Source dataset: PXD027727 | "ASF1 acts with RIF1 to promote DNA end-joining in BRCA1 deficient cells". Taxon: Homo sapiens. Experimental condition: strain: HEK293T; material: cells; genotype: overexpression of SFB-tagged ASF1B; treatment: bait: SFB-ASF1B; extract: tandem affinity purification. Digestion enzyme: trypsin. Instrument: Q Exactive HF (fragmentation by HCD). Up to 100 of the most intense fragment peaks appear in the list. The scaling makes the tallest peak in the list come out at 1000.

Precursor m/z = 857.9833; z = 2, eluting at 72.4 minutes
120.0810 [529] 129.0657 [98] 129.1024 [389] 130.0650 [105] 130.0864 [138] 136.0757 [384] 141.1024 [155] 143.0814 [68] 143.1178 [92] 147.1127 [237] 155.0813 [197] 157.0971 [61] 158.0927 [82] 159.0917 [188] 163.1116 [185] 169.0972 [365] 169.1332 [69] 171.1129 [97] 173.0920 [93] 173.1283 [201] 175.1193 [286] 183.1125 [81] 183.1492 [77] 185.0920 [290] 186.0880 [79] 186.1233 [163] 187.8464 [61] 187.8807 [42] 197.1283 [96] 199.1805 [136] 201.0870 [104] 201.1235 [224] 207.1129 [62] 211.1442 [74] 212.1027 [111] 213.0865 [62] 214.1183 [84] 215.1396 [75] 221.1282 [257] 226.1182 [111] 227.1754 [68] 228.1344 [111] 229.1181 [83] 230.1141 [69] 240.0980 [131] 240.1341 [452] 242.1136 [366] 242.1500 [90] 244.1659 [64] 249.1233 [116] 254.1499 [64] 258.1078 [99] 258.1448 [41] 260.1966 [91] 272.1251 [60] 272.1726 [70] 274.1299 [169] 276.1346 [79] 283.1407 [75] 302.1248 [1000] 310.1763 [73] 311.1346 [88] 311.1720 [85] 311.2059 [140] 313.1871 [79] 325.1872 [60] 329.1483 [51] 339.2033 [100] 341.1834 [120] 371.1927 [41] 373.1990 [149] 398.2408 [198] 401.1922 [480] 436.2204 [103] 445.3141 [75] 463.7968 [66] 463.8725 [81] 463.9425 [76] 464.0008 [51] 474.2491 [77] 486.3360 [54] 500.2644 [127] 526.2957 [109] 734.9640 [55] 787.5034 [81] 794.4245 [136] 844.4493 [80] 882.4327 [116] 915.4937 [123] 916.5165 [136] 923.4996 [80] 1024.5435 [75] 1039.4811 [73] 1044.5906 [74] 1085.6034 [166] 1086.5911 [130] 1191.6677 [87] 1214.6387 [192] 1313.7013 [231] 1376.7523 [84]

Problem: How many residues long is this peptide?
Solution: 17 residues in total.

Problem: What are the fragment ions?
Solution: y1 (147.11), y4 (445.31), y8 (787.50), y11 (1191.67), y13 (1376.75), b2 (169.10), b3 (240.13), b4 (339.20), y1-18 (129.10), y1-17 (130.09), b5-17 (436.22), a2 (141.10), a4 (311.21), immonium F (120.08)

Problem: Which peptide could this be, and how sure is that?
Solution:
* PAAVNAFQEAASLLGKK - 99%

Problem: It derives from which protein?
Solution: Nuclear autoantigenic sperm protein (NASP, P49321), residues 60 to 76.

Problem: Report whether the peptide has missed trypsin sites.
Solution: Missed cleavage count: 1; located after K16.